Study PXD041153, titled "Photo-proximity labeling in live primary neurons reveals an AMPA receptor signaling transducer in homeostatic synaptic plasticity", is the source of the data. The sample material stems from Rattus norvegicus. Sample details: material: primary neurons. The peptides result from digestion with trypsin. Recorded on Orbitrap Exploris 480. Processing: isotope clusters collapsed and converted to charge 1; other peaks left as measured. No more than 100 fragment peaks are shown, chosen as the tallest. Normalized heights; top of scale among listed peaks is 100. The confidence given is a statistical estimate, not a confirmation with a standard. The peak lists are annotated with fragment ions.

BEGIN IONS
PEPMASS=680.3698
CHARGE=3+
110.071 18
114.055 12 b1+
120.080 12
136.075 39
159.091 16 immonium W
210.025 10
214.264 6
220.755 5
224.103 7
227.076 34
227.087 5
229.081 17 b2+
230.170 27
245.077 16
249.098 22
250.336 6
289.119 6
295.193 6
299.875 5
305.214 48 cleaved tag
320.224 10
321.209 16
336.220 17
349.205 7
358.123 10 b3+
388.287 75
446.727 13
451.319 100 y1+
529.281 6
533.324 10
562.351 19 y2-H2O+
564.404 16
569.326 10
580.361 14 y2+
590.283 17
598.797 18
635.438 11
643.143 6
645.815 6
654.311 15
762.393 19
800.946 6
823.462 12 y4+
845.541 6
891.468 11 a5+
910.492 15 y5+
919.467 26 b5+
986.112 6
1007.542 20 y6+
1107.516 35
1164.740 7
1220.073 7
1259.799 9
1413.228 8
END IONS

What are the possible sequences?
(ac)-ADEEK(tmtpro)LPSGWEK(tmtpro) (0.99)

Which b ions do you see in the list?
b1, b2, b3 and b5.

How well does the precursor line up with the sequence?
By calculation the m/z is 680.3695, which means an error of +0.4 ppm.

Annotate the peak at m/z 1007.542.
m/z 1007.542: y6+, the last 6 residues (PSGWEK), charge 1+.

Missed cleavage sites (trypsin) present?
The number of missed sites is 1: after K5.